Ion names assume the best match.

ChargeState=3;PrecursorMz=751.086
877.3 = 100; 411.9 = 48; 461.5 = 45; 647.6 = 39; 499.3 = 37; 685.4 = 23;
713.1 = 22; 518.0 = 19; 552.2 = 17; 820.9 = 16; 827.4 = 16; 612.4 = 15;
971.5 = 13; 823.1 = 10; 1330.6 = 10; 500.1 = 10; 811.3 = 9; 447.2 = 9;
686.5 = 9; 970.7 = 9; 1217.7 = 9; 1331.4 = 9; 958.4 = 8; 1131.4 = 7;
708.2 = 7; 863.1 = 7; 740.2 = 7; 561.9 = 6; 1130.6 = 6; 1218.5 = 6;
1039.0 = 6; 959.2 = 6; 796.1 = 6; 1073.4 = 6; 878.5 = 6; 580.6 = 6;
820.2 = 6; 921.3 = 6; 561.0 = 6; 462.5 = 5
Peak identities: 877.3 [b14^2], 411.9 [b5^2], 461.5 [b6^2], 647.6 [b10^2], 499.3 [y5], 685.4 [b4], 713.1 [b11^2], 518.0 [b7^2], 820.9 [b13^2], 827.4 [y8], 612.4 [y6], 1330.6 [y13], 500.1 [y5 M+1], 686.5 [b4 M+1], 1331.4 [y13 M+1], 958.4 [y9], 1130.6 [y11], 1039.0 [b18^2], 1073.4 [y10]
Candidates, best first: {"(tmt)-IQTLHVLSGDMSQLPAGVR": "99%"}
Elemental formula: C95[13C]4H168N27[15N]O29S | Explained intensity: 73% | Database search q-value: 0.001 | Stretches of unproven order: I1-L4, S12-Q13, P15-V18

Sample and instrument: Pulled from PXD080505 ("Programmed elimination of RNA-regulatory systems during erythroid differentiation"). The study covers Homo sapiens and Mus musculus. The sample: material: sorted blood reticulocytes; method: TMT multiplexed, SPS-MS3 with FAIMS; fraction: BPRP fraction 04. The protein sample was treated with trypsin for digestion. Fragmentation used: CID. MS2 resolution: low (0.5 m/z tolerance).